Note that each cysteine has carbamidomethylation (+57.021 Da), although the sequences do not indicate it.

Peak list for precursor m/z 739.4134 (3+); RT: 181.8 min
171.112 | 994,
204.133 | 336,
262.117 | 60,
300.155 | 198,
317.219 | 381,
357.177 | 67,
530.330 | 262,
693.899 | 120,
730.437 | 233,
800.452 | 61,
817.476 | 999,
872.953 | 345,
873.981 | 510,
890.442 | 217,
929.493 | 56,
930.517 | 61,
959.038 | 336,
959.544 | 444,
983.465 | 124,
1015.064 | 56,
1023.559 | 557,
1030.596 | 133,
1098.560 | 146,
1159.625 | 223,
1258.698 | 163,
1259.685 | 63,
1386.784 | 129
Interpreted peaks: 171.112 [b2+] | 204.133 [y2+] | 262.117 [internal FN] | 300.155 [b3+] | 317.219 [y3+] | 357.177 [b4+] | 530.330 [y5+] | 693.899 [y13++] | 730.437 [y7+] | 800.452 [y15++] | 817.476 [y8+] | 873.981 [y16++] | 930.517 [y17++] | 959.038 [y18++] | 959.544 [y18++ isotope] | 1015.064 [y19-NH3++] | 1023.559 [y19++] | 1030.596 [y10+] | 1159.625 [y11+] | 1258.698 [y12+] | 1386.784 [y13+]
Suggested sequence: AVEGLFNVKVENVSTVNVLGK (0.99)
Mods: none
Molecular formula: C99H166N26O31
Theoretical neutral mass: 2215.2212 Da
Intensity explained: 87%
Cleavages seen: 14 of 20
Protein match: Large ribosomal subunit protein uL23 (rplW, Q88QN3)
Residues: 45-65
Neutral mass: 2215.218 Da
Order taken from the database: A1-V2, N7-V8, N12-V13, T15-V16, N17-V18, G20-K21

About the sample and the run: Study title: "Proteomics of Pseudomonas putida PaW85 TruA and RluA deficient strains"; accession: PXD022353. The material is from Pseudomonas putida KT2440. Conditions of this sample: strain: PaW85 (KT2440 isogenic); material: whole cells; genotype: wild type; medium: M9 glucose + casamino acids; time: mid-log phase. The peptides come from proteins digested with trypsin. Note that the instrument was LTQ Orbitrap XL.